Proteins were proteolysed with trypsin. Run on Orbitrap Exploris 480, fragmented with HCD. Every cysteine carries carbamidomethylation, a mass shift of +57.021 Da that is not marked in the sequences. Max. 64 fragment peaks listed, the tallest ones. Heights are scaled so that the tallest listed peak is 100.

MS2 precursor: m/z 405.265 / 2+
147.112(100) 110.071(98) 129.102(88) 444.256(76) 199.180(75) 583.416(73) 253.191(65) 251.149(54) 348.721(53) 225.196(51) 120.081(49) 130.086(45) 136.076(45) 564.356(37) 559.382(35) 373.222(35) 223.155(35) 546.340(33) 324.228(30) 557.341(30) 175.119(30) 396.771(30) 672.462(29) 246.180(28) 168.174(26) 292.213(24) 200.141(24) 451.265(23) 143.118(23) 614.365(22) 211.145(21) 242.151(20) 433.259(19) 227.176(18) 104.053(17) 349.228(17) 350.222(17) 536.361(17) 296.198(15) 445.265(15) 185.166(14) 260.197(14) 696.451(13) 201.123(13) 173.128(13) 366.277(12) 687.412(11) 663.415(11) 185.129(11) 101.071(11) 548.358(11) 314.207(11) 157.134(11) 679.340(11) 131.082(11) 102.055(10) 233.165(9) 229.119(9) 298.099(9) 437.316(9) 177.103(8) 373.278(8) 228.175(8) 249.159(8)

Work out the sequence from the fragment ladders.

A precursor at m/z 405.265 with charge 2+ means a neutral mass of 808.515 Da.

y series, read from the C-terminus, starting from water plus a proton (19.018):
y1 147.112: +128.094 = K
y2 246.180: +99.068 = V
y? 559.382: +313.202 = residues left unassigned
y? 672.462: +113.080 = L/I
Between the last y ion and the whole peptide (MH+): 137.06 = H

b ladder from the N-terminus, baseline proton = 1.007:
b2 251.149: +250.142 = a gap, perhaps H + L/I
b3 350.222: +99.073 = V
b4 451.265: +101.043 = T
b6 663.415: +212.150 = a gap, perhaps L/I + V
Last b -> MH+ - H2O (whole peptide): 128.10 = K

The complement of y 246.180 lies 113.08 from b 451.265: L/I

Answer: the peptide is HLVTIVK, with calculated mass 808.517 Da. These steps cannot tell L from I.

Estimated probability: 98%
Peak labels: y(1) (147.11) | immonium H (110.07) | y(1)-H2O (129.10) | b(2) (251.15) | y(1)-NH3 (130.09) | y(5) (559.38) | a(2) (223.16) | b(5)-H2O (546.34) | y(6) (672.46) | y(2) (246.18) | b(4) (451.27) | b(4)-H2O (433.26) | b(3) (350.22) | int(LVT-H2O) (296.20) | b(6) (663.42) | int(LVT) (314.21)